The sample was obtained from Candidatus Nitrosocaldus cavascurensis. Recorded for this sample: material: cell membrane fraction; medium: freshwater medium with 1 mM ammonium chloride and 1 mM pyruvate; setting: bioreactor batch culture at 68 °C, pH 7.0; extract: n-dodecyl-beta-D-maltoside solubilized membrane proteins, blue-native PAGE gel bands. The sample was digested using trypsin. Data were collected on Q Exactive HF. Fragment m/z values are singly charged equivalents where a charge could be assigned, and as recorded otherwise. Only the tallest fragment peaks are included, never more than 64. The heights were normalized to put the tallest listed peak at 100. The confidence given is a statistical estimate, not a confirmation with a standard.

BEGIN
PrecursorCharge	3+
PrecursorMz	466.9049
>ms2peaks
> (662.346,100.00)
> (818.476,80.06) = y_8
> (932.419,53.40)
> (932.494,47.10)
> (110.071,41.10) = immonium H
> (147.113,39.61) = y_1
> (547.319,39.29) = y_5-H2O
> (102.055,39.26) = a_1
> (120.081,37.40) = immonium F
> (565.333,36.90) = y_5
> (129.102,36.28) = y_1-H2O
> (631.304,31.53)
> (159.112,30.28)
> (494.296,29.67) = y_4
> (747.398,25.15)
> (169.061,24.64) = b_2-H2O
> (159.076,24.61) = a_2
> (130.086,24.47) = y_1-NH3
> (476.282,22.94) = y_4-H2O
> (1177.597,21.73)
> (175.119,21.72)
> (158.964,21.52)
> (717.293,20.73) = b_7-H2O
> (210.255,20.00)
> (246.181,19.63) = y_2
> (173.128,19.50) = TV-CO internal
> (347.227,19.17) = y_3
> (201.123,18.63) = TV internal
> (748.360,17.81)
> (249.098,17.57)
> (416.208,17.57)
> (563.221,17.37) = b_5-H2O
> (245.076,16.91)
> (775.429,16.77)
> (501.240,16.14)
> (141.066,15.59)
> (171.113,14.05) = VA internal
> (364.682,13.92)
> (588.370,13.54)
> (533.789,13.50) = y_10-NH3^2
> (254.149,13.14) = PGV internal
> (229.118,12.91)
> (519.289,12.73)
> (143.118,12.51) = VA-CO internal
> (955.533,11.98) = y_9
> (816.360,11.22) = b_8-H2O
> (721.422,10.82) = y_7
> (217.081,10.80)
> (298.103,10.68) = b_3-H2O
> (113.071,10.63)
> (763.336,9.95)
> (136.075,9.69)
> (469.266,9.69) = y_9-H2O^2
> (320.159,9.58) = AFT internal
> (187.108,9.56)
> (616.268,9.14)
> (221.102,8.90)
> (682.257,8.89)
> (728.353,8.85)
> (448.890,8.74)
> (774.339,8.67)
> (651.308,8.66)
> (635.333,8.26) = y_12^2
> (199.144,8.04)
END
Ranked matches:
1. EGEQHPGVAFTVK (confidence 0.99)
Modified residues: none
Elemental formula: C62H95N17O20
Monoisotopic mass: 1397.6939 Da
Precursor error: -0.8 ppm
Explained intensity: 52%
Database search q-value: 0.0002
Species: Candidatus Nitrosocaldus
Precursor neutral mass: 1397.693 Da
Order not fixed by the main ion series: G2-Q4, G7-V8